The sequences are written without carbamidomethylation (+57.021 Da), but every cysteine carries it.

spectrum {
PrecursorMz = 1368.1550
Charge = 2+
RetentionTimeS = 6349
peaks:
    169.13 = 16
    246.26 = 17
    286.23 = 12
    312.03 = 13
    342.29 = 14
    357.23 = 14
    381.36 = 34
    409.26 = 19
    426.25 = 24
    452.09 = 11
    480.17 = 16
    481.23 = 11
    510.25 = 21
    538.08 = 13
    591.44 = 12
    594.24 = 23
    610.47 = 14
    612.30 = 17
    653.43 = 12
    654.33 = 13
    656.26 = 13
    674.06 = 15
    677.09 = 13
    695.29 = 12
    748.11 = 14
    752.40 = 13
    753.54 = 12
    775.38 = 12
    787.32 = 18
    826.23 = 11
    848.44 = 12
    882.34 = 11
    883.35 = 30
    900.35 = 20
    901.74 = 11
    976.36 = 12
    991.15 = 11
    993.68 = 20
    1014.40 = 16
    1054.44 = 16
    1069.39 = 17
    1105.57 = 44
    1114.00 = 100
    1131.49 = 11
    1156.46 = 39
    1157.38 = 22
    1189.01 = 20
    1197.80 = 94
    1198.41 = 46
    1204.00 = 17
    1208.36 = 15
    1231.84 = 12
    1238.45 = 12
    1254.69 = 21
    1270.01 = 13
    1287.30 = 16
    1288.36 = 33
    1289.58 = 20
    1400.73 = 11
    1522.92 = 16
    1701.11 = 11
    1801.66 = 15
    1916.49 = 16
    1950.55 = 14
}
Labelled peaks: 246.26 -> y2, 409.26 -> y3, 653.43 -> y5, 752.40 -> y6, 883.35 -> y7, 1069.39 -> y8, 1156.46 -> y9, 1400.73 -> y11, 1114.00 -> y19^2+, 1197.80 -> y21^2+, 342.29 -> b3, 510.25 -> b5, 1157.38 -> y9 isotope
Best hit: IDIPAPDVNTNGQIMSWMVDEYVK, probability 0.99
PTMs: none
Mass error: -1.0 ppm
Organism: Filifactor alocis
Precursor neutral mass: 2734.295 Da

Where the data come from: The sample originates from Filifactor alocis. Plate-grown cells (FAA, anaerobic, 3 days) suspended in PBS, digested with PreOmics iST kit; nano-LC C18 (EASY-Spray) 110 min gradient, Orbitrap Fusion DDA, HCD ion trap MS/MS; pooled reference sample for Progenesis label-free quantification. Conditions of this sample: material: cells; medium: fastidious anaerobe agar; time: 3 days; extract: tryptic digest (PreOmics iST). enzyme=trypsin. The instrument in this experiment was Orbitrap Fusion; ions were fragmented by HCD. The fragment scans are low resolution (about ±0.5 m/z).